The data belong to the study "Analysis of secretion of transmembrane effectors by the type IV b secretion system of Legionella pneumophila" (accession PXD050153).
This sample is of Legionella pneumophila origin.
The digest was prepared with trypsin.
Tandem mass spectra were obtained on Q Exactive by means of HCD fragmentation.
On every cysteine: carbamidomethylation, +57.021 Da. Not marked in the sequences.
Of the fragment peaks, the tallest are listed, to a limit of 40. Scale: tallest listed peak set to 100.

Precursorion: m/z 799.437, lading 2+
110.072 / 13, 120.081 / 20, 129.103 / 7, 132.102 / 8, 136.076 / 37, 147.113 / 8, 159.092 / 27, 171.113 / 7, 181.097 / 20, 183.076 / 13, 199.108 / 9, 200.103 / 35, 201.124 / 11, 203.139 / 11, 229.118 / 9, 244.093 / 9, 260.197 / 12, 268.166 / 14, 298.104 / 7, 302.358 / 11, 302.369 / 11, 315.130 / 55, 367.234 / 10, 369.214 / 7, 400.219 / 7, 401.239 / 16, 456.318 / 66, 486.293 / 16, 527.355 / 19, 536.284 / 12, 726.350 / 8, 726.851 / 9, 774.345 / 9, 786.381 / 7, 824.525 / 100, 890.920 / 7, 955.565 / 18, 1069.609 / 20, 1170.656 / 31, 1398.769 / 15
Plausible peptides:
* AQDLTNMPSLAPVLK (prob. 99%)
Mods: none; Formula: C70H120N18O22S; Monoisotopic mass: 1596.8545 Da; Explained intensity: 64%; Bond coverage: 10 of 14; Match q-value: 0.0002; Precursor neutral mass: 1596.859 Da; Residues whose order the peaks leave open: A1-Q2, P8-L10, P12-V13
Peak identities: 129.103 -> y1-H2O; 147.113 -> y1; 183.076 -> b2-NH3; 200.103 -> b2; 201.124 -> int SL; 229.118 -> int DL; 244.093 -> int QD; 260.197 -> y2; 268.166 -> int APV; 298.104 -> b3-NH3; 315.130 -> b3; 369.214 -> int PSLA; 456.318 -> y4; 527.355 -> y5; 774.345 -> b7; 824.525 -> y8; 955.565 -> y9; 1069.609 -> y10; 1170.656 -> y11; 1398.769 -> y13